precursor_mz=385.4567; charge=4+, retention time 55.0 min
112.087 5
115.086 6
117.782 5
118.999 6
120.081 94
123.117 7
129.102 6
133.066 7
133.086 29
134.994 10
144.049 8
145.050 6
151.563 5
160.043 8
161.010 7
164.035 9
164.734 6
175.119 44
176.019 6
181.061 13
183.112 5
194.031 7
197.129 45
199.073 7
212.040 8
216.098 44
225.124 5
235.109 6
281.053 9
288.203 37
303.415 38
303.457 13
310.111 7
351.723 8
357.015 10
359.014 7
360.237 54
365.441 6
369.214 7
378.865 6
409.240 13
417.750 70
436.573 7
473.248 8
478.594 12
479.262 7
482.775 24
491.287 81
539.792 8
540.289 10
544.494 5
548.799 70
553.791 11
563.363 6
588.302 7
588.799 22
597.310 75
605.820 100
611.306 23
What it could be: {"SQLNDFDRFKLR": "99%"}
Modifications: none; Theoretical neutral mass: 1537.8001 Da; Precursor error: -1.6 ppm; Share of listed intensity explained: 67%; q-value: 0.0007; Protein match: Large ribosomal subunit protein eL14 (RpL14, Q95ZE8); Observed mass: 1537.798 Da
Assignments: 175.12 [y1] | 288.20 [y2] | 563.36 [y4] | 360.24 [y5^2+] | 417.75 [y6^2+] | 491.29 [y7^2+] | 548.80 [y8^2+] | 605.82 [y9^2+] | 303.42 [y9^4+] | 216.10 [b2] | 351.72 [y5-17^2+] | 409.24 [y6-17^2+] | 482.78 [y7-17^2+] | 539.79 [y8-18^2+] | 540.29 [y8-17^2+] | 597.31 [y9-17^2+] | 199.07 [b2-17] | 112.09 [imm R-17] | 120.08 [imm F]

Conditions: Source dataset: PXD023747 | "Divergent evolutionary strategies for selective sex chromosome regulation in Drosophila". The sample is from Drosophila virilis. Sample conditions: treatment: FLAG pull-down of MSL2vir-FLAG; extract: anti-FLAG affinity purification, on-bead tryptic digest. Cleaved with trypsin. The peptide ions were fragmented by HCD; the mass spectrometer was Q Exactive HF.